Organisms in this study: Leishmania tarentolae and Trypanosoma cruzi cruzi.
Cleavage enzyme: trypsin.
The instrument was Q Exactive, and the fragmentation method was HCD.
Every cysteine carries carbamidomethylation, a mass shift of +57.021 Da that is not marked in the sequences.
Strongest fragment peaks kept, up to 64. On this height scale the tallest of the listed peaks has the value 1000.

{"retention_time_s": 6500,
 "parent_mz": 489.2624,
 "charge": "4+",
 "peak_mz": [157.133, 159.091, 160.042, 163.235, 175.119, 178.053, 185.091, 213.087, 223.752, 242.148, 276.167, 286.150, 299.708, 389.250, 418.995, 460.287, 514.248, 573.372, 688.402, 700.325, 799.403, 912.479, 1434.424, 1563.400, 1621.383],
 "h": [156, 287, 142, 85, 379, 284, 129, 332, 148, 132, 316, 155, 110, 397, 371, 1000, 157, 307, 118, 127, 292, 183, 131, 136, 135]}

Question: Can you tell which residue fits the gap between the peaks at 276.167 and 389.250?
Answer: Gap: 113.083 | Match: leucine or isoleucine (L/I) | Residue mass: 113.084

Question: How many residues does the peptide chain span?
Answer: 16 residues long.

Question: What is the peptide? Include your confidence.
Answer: YRGHWVLQEPDIAITR
Chance of being right: 0.99

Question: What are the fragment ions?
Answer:
m/z 159.091: imm W
m/z 175.119: y1
m/z 185.091: internal PD-CO
m/z 213.087: internal PD
m/z 242.148: internal LQ
m/z 276.167: y2
m/z 389.250: y3
m/z 460.287: y4
m/z 514.248: b4
m/z 573.372: y5
m/z 688.402: y6
m/z 700.325: b5
m/z 799.403: b6
m/z 912.479: b7

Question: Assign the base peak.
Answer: The peak at m/z 460.287 comes from y4, that is, the last 4 residues (AITR), charge 1+.

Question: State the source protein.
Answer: Uncharacterized protein (LtaPh_3007100, A0A640KT46, Leishmania tarentolae), residues 252 to 267.